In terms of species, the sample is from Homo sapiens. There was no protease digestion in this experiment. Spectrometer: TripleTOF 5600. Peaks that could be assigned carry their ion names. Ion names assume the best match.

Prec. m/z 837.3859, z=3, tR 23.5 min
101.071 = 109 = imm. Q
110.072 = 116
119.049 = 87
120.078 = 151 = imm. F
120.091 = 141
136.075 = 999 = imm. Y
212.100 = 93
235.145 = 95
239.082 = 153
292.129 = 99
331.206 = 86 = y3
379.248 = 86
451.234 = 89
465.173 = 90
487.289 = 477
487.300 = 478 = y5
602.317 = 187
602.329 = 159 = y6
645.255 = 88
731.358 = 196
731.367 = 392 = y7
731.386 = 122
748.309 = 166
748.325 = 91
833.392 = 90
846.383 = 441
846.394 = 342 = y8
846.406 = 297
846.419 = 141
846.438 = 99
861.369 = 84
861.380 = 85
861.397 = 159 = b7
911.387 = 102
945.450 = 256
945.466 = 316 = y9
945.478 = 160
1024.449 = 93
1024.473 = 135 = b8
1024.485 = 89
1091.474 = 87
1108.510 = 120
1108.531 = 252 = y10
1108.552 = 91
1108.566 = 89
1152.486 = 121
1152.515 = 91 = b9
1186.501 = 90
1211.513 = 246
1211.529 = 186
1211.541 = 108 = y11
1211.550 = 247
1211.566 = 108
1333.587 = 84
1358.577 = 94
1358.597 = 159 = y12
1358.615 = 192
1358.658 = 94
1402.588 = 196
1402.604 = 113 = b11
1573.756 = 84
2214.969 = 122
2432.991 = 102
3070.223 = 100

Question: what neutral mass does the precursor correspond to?
Applying (m/z − 1.00728) × 3 yields 2509.136 Da.

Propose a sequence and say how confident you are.
- LPKDDEYYQFCYVDEDGVVRG, probability 99%

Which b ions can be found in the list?
b7, b8, b9 and b11.

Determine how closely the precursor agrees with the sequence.
The error is +10.0 ppm relative to the theoretical m/z of 837.3775.